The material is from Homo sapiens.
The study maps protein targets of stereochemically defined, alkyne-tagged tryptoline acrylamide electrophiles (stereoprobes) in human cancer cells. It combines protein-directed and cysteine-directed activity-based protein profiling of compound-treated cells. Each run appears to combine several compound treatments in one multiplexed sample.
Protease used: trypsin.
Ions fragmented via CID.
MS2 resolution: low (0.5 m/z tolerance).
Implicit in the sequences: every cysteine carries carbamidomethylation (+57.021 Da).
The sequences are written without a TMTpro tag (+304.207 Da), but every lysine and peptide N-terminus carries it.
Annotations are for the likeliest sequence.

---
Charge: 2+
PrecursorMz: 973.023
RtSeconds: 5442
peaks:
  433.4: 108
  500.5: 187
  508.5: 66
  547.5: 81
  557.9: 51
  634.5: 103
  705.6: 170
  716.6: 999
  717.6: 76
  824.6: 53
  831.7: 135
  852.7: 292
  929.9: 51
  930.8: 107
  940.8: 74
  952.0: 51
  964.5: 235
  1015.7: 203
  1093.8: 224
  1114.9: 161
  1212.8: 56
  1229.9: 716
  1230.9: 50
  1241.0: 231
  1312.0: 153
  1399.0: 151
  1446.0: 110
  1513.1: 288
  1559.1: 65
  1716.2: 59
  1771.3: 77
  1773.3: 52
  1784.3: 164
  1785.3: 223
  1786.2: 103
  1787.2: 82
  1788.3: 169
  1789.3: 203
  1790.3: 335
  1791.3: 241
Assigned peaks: 500.5 [y4], 716.6 [y6 +SE], 831.7 [y7 +D], 930.8 [y8 +V], 1093.8 [y9 +Y], 1241.0 [y10 +F], 1312.0 [y11 +A], 1399.0 [y12 +S], 1513.1 [y13 +N], 433.4 [b1 +Q], 547.5 [b2 +N], 634.5 [b3 +S], 705.6 [b4 +A], 852.7 [b5 +F], 1015.7 [b6 +Y], 1114.9 [b7 +V], 1229.9 [b8 +D], 1446.0 [b10 +SE], 1559.1 [b11 +L], 1771.3 [b13 +LV], 1212.8 [b8-NH3], 824.6 [a5], 717.6 [y6 13C], 1230.9 [b8 13C]
Possible peptides:
  QNSAFYVDSELLVR | almost certain
Modifications: only the fixed ones
Bonds covered: 11 of 13
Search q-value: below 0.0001
From protein: Cell death regulator Aven (AVEN, Q9NQS1)
Neutral mass: 1944.031 Da
Residues whose order the peaks leave open: S9-E10, L12-V13